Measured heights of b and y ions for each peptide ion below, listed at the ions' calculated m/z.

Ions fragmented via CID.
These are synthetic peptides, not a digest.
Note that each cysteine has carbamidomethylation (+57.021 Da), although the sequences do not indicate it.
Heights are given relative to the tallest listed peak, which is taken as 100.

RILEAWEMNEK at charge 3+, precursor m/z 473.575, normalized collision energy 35
147.113:16 [y1]
192.142:1 [b3^2+]
261.123:11 [y4^2+]
270.192:17 [b2]
276.155:6 [y2]
292.182:14 [b5^2+]
325.644:12 [y5^2+]
383.277:16 [b3]
385.221:100 [b6^2+]
390.198:14 [y3]
418.684:58 [y6^2+]
449.743:38 [b7^2+]
454.203:25 [y7^2+]
512.319:28 [b4]
515.263:15 [b8^2+]
518.724:8 [y8^2+]
521.239:67 [y4]
572.284:15 [b9^2+]
575.266:17 [y9^2+]
583.356:88 [b5]
650.281:92 [y5]
769.436:18 [b6]
836.361:5 [y6]
898.478:2 [b7]
907.398:1 [y7]
1029.519:1 [b8]
1036.440:1 [y8]

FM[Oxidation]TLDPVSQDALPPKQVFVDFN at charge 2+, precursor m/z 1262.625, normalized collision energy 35
395.156:1 [y3]
396.159:1 [b3]
494.225:1 [y4]
509.243:2 [b4]
624.270:7 [b5]
641.293:3 [y5]
652.356:2 [y11^2+]
721.323:5 [b6]
740.361:3 [y6]
745.388:2 [y13^2+]
809.417:1 [y14^2+]
820.391:6 [b7]
828.919:2 [b15^2+]
852.933:3 [y15^2+]
868.420:3 [y7]
892.948:3 [b16^2+]
902.467:3 [y16^2+]
907.423:4 [b8]
942.482:6 [b17^2+]
950.994:2 [y17^2+]
996.515:3 [y8]
1008.507:3 [y18^2+]
1016.016:5 [b18^2+]
1035.482:4 [b9]
1065.551:13 [b19^2+]
1093.568:5 [y9]
1115.573:8 [y20^2+]
1123.064:17 [b20^2+]
1150.509:8 [b10]
1189.091:10 [y21^2+]
1190.620:100 [y10]
1221.546:10 [b11]
1303.704:4 [y11]
1334.630:59 [b12]
1374.742:4 [y12]
1489.769:3 [y13]
1528.735:1 [b14]
1617.827:2 [y14]
1704.859:10 [y15]
1803.928:1 [y16]
1883.957:9 [b17]
1900.980:9 [y17]

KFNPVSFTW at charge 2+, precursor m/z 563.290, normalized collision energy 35
205.097:34 [y1]
244.137:1 [b4^2+]
276.171:3 [b2]
293.671:1 [b5^2+]
306.145:47 [y2]
337.187:1 [b6^2+]
390.214:33 [b3]
410.721:1 [b7^2+]
453.213:21 [y3]
461.245:11 [b8^2+]
487.266:1 [b4]
540.245:43 [y4]
586.335:55 [b5]
639.314:1 [y5]
673.367:26 [b6]
736.366:55 [y6]
820.435:54 [b7]
850.409:6 [y7]
921.483:100 [b8]
997.478:1 [y8]

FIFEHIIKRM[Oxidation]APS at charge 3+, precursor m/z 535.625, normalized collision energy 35
203.103:7 [y2]
261.160:66 [b2]
274.140:1 [y3]
289.142:1 [y5^2+]
337.668:1 [b5^2+]
353.189:4 [y6^2+]
394.211:1 [b6^2+]
408.228:5 [b3]
409.731:4 [y7^2+]
421.175:1 [y4]
466.273:11 [y8^2+]
514.800:79 [b8^2+]
534.803:1 [y9^2+]
577.276:6 [y5]
592.851:1 [b9^2+]
599.324:46 [y10^2+]
666.368:2 [b10^2+]
701.887:30 [b11^2+]
705.371:8 [y6]
729.400:100 [y12^2+]
787.414:4 [b6]
818.455:10 [y7]
900.498:2 [b7]
931.539:2 [y8]
1028.593:1 [b8]
1068.598:1 [y9]

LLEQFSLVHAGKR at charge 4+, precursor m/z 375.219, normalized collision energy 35
152.111:1 [y2^2+]
175.119:1 [y1]
190.115:1 [y5^3+]
216.140:1 [y4^2+]
223.138:1 [y6^3+]
227.175:11 [b2]
260.833:4 [y7^3+]
284.669:8 [y5^2+]
289.843:12 [y8^3+]
334.204:28 [y6^2+]
338.866:9 [y9^3+]
356.218:3 [b3]
360.235:6 [y3]
381.552:1 [y10^3+]
390.746:72 [y7^2+]
424.567:22 [y11^3+]
431.272:2 [y4]
434.262:100 [y8^2+]
441.919:1 [b12^3+]
462.261:16 [y12^3+]
484.277:24 [b4]
507.796:10 [y9^2+]
534.298:1 [b9^2+]
568.331:1 [y5]
571.825:2 [y10^2+]
598.327:1 [b11^2+]
631.345:9 [b5]
636.346:1 [y11^2+]
667.400:1 [y6]
718.377:2 [b6]
780.484:1 [y7]
831.461:1 [b7]
867.516:1 [y8]

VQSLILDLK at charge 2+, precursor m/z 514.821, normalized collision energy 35
147.113:1 [y1]
228.134:27 [b2]
260.197:10 [y2]
315.166:5 [b3]
375.224:6 [y3]
401.258:1 [y7^2+]
428.250:2 [b4]
465.287:6 [y8^2+]
488.308:10 [y4]
541.334:3 [b5]
601.392:9 [y5]
654.419:3 [b6]
714.476:9 [y6]
769.445:8 [b7]
801.508:100 [y7]
882.529:1 [b8]
929.567:2 [y8]